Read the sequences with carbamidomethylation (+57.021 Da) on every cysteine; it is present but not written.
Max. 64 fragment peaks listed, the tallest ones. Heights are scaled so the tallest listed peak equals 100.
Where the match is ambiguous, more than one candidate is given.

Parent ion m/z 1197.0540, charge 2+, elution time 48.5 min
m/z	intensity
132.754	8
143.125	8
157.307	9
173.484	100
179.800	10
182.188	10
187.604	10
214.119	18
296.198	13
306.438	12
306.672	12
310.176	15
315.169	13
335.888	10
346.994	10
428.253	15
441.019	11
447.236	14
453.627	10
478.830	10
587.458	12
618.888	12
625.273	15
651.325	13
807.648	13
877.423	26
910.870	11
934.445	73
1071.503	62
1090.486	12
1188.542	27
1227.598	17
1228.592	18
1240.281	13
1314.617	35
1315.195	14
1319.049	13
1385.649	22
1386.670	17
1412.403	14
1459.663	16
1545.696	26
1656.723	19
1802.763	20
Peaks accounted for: y2 +YK (310.176), y3 +H (447.236), y5 +GF (651.325), y7 +PE (877.423), y8 +G (934.445), y9 +H (1071.503), y11 +GV (1227.598), y12 +S (1314.617), y13 +A (1385.649), y14 +C (1545.696), b4 (428.253), b13 (1459.663), y15-NH3 (1656.723), b3-H2O (296.198), parent-NH3(2+) (1188.542), int. VN (214.119), int. TVN (315.169), y11 isotope (1228.592)
Matches:
1. LTVNYEQCASGVHGPEGFHYK | 0.99
Mods: only the fixed ones; Molecular formula: C106H153N29O33S; Theoretical neutral mass: 2392.0906 Da; Precursor mass error: +1.2 ppm; Explained intensity: 53%; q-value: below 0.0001; Residues the ladder does not order: L1-N4, Y5-Q7, G11-V12, P15-E16, G17-F18, Y20-K21

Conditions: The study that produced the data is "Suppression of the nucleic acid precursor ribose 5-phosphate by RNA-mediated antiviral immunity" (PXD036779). organism=Homo sapiens. The study asks how the antiviral kinase PKR changes host glucose metabolism, and proposes that it phosphorylates and inhibits ribose 5-phosphate isomerase A (RPIA). In this proteomics part, split-Venus-tagged RPIA was co-expressed in PKR-suppressed HEK293 cells with either wild-type PKR or kinase-dead PKR (K296R). Complexes were captured by GFP-Trap to map phosphorylated residues. Conditions of this sample: strain: HEK293 (PKR suppressed); material: cells; time: 48 h after transfection; extract: GFP-Trap pull-down, tryptic digest. The peptides result from digestion with trypsin. Instrument used: Orbitrap Fusion.